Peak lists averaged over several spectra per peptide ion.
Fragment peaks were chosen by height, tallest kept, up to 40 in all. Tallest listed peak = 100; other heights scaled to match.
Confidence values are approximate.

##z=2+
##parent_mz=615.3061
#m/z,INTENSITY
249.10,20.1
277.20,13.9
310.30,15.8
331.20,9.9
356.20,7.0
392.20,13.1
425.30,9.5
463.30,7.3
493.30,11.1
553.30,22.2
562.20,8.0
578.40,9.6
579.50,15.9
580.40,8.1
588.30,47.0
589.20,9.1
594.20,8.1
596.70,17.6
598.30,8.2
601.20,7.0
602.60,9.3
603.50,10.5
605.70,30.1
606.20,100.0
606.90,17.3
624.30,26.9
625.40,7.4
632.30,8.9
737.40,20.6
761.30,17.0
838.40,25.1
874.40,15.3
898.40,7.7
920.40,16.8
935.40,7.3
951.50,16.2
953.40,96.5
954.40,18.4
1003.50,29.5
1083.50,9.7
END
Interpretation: YLDTIAQDYK
Confidence: 0.99
Elemental formula: C56H84N12O19
Theoretical neutral mass: 1228.5976 Da
Species: Schizosaccharomyces pombe
Order not shown by the fragments: Y1-L2
Annotation:
249.10 → a2
277.20 → b2
310.30 → y2
392.20 → b3
425.30 → y3
493.30 → b4
553.30 → y4
588.30 → b5-H2O
589.20 → b5-H2O M+1
606.20 → prec-H2O++
624.30 → y5
625.40 → y5 M+1
737.40 → y6
838.40 → y7
920.40 → b8
935.40 → y8-H2O
953.40 → y8
954.40 → y8 M+1
1083.50 → b9

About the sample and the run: Material from Schizosaccharomyces pombe was analysed. MS2 fragmentation method: CID. Fragments were measured at unit resolution, so match them within 0.5 m/z.